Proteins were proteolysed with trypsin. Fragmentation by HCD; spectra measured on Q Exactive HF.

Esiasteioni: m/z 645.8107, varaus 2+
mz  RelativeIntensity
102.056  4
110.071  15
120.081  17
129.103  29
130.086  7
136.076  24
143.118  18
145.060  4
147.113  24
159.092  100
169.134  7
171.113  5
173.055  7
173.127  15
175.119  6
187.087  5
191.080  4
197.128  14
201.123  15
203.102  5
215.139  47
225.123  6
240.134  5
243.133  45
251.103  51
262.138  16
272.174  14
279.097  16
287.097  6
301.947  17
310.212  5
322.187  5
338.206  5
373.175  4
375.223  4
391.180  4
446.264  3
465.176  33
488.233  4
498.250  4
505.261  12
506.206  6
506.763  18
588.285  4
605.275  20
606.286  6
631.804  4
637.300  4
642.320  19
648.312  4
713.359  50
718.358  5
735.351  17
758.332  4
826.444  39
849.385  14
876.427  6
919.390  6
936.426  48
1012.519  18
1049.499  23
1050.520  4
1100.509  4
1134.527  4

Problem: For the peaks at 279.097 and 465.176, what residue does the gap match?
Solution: The distance between the peaks is 186.079, which fits the residue mass of tryptophan (W), 186.079.

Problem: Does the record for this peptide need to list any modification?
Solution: No, nothing to report.

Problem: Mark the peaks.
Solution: immonium E (102.056), immonium H (110.071), y1-H2O (129.103), y1-NH3 (130.086), immonium Y (136.076), y1 (147.113), immonium W (159.092), a2 (251.103), b2 (279.097), internal IAH (322.187), b3 (465.176), y4-NH3 (488.233), y8-NH3++ (498.250), y4 (505.261), y8++ (506.763), prec-NH3++ (637.300), y5 (642.320), y6 (713.359), y7 (826.444), y8 (1012.519)

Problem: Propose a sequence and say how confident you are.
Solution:
#1 DYWIAHQTEK - 99%

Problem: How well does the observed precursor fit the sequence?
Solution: Error in ppm: +2.2 (calculated m/z 645.8093).